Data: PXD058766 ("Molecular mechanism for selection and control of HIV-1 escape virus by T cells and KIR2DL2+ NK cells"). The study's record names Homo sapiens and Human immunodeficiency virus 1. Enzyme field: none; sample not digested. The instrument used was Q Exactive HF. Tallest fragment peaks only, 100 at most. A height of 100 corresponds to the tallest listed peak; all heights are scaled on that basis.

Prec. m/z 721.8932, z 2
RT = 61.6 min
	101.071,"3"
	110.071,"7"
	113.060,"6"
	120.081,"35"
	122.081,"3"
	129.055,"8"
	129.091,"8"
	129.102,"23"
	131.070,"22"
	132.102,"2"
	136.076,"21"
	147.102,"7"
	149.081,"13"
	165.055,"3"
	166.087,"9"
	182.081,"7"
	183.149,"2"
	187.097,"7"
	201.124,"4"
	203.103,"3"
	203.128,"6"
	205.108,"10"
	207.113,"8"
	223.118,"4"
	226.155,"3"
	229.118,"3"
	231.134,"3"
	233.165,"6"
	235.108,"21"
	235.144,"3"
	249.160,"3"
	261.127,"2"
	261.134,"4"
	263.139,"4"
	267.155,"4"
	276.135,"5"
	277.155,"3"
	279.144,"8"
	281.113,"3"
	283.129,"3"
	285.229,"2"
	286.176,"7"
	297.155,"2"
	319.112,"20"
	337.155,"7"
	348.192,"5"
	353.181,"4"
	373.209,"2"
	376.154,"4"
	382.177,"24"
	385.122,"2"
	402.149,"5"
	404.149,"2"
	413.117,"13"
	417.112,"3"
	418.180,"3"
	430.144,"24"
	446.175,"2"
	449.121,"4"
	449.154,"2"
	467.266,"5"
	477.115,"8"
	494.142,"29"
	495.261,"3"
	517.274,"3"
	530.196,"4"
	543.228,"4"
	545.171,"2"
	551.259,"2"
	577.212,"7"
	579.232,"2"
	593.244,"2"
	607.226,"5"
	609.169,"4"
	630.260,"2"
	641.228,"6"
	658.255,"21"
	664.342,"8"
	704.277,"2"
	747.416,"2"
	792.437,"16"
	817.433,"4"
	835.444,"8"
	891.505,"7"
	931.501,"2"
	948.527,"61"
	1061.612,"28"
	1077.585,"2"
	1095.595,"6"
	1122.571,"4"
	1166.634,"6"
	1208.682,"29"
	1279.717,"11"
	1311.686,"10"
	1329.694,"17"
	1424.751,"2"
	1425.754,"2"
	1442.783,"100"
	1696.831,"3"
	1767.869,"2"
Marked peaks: y1 +L (132.102), y4 +RND (517.274), y5 +F (664.342), y6 +K (792.437), y7 +V (891.505), y8 +G (948.527), y9 +I (1061.612), y10 +F (1208.682), y11 +A (1279.717), b2 +YA (235.108), b3 +F (382.177), b4 +I (495.261), b11 (1311.686), y2-H2O (229.118), y8-NH3 (931.501), a2 (207.113), a4 (467.266), prec (1442.783), immonium F (120.081), immonium Y (136.076)
Best candidate: YAFIGVKFRNDL
ID confidence: 99%
Molecular formula: C69H103N17O17 | Mass error: +0.0 ppm | Share of listed intensity explained: 45% | Protein: C-C chemokine receptor type 7 (CCR7, P32248) | Protein positions: 326-337 | Protein's organism: Homo sapiens | Precursor neutral mass: 1441.772 Da